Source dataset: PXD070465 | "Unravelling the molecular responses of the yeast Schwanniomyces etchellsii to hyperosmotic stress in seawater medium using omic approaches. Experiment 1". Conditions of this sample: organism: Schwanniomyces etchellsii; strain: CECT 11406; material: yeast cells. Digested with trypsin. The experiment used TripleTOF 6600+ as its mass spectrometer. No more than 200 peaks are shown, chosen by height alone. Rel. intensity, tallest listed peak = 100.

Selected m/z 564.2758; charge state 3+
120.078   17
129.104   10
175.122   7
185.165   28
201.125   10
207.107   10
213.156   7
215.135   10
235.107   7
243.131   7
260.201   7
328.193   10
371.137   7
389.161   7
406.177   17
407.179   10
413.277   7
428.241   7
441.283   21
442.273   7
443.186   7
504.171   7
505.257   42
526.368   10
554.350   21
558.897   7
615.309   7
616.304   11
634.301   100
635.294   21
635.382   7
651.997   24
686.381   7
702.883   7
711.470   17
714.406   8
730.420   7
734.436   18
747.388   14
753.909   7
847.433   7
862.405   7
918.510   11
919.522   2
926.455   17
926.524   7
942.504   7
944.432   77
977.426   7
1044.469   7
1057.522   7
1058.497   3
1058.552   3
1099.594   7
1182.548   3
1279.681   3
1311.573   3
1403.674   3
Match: LVDLLC[+57.0215]DDIEVC[+57.0215]AR (fairly high); or LVDILC[+57.0215]DDIEVC[+57.0215]AR (very low)
Mods: carbamidomethylation on C6 and carbamidomethylation on C12 | Monoisotopic mass: 1689.8066 Da | Precursor mass error: -0.6 ppm | Precursor neutral mass: 1689.806 Da | Order taken from the database: L1-V2, V11-A13
Annotated peaks under the best match: y1 at 175.122, a2 at 185.165, b2 at 213.156, b3 at 328.193, y3-NH3 at 389.161, int LC[+57.0215]DD at 504.171, y4 at 505.257, b5 at 554.350, y5 at 634.301, y6 at 747.388, y7 at 862.405, b8 at 944.432, y8 at 977.426, b9 at 1057.522